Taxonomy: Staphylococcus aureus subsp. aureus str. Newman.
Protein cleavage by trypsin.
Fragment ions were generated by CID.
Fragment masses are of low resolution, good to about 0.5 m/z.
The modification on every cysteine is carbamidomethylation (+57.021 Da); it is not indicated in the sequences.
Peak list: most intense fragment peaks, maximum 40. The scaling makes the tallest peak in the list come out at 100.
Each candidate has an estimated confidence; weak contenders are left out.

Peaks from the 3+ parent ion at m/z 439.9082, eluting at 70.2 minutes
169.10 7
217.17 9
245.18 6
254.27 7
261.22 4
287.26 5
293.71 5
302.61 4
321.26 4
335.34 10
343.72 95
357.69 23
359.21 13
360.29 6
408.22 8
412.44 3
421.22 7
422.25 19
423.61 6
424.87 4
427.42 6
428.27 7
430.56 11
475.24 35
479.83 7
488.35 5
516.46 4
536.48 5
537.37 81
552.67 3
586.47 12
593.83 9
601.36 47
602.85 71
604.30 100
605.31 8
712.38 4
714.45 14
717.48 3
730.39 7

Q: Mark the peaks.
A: y2 +NK (261.22); y4 +DV (475.24); y5 +E (604.30); y5^2+ (302.61); y6 +I (717.48); y6^2+ (359.21); y9^2+ +KDI (537.37); y10^2+ +M (602.85); b2 +LM (245.18); b4 +KD (488.35); b5 +I (601.36); b6 +I (714.45); b6^2+ (357.69); b7^2+ +E (422.25); b8^2+ +D (479.83); b10^2+ +VN (586.47); y10-18^2+ (593.83); a2 (217.17); y5 iso1 (605.31)

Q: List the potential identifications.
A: LMKDIIEDVNK [99%]

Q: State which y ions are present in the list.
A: y2, y4, y5, y6, y9 and y10.

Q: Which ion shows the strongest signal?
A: For m/z 604.30, the assignment is y5: the last 5 residues (EDVNK), charge 1+.